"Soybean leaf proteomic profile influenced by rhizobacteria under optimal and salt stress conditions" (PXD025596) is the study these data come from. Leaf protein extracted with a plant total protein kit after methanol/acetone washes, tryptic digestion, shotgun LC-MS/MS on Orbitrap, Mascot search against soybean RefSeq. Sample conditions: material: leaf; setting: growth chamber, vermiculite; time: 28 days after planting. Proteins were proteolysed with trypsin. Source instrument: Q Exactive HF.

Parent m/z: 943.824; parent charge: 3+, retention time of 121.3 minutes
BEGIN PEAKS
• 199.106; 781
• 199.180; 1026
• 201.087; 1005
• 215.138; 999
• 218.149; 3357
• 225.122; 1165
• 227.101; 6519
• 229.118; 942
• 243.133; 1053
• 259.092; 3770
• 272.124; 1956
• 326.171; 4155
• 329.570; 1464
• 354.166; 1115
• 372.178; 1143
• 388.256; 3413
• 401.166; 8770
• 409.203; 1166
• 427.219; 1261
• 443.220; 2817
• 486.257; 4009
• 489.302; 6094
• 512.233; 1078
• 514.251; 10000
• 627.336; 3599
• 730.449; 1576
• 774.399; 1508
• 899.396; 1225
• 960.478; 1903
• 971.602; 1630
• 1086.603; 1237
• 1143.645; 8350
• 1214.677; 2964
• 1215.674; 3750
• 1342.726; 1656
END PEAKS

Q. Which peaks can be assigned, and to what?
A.
* 199.106 = EP-CO internal
* 201.087 = AE internal
* 215.138 = IT internal
* 218.149 = y2
* 225.122 = EI-H2O internal
* 227.101 = EP internal
* 229.118 = EV internal
* 243.133 = EI internal
* 259.092 = EE internal
* 272.124 = b3
* 326.171 = PEV internal
* 354.166 = EEI-H2O internal
* 372.178 = EEI internal
* 388.256 = y4
* 401.166 = b4
* 427.219 = PEVT internal
* 486.257 = a5
* 489.302 = y5
* 514.251 = b5
* 627.336 = b6
* 730.449 = y7
* 774.399 = b7
* 960.478 = b9
* 971.602 = y9
* 1086.603 = y10
* 1143.645 = y11
* 1214.677 = y12
* 1215.674 = y12 13C
* 1342.726 = y14

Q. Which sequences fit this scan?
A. AAEEIIFGEPEVTTGAAGDLQQITGLAK
Assignment confidence: secure

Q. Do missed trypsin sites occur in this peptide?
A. There are none.